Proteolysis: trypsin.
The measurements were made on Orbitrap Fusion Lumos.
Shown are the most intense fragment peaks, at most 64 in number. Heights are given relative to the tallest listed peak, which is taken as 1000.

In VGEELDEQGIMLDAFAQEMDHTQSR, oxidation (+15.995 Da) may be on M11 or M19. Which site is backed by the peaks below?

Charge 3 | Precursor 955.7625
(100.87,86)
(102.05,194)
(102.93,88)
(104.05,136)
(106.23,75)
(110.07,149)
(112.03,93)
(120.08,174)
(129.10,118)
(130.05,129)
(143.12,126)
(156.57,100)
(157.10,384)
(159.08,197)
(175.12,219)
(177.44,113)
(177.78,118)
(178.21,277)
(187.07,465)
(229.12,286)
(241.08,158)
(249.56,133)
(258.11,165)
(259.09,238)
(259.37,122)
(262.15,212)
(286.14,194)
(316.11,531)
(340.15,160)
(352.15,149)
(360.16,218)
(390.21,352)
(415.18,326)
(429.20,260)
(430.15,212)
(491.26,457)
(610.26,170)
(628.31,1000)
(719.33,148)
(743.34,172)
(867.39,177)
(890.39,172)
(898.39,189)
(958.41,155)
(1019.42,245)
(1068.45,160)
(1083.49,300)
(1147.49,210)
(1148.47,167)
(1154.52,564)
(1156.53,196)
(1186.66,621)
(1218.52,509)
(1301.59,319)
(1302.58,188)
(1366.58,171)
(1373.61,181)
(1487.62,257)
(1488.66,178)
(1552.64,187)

A fit to y8 at 1019.42, y9 at 1147.49 and y10 at 1218.52 is obtained with M19 and not with M11. The modification is assigned to M19: VGEELDEQGIMLDAFAQEM[+15.9949]DHTQSR.

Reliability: 0.99
Matched peaks:
102.05 → imm(E)
104.05 → imm(M)
110.07 → imm(H)
120.08 → imm(F)
129.10 → a2
157.10 → b2
175.12 → y1
262.15 → y2
286.14 → b3
316.11 → int(GEE)
360.16 → int(MLD)
390.21 → y3
415.18 → b4
429.20 → int(GEEL)
430.15 → int(DEQG)
491.26 → y4
628.31 → y5
743.34 → y6
890.39 → y7
898.39 → y15^2
1019.42 → y8
1147.49 → y9
1154.52 → y10-CH4SO
1218.52 → y10
1301.59 → y11-CH4SO
1302.58 → b23^2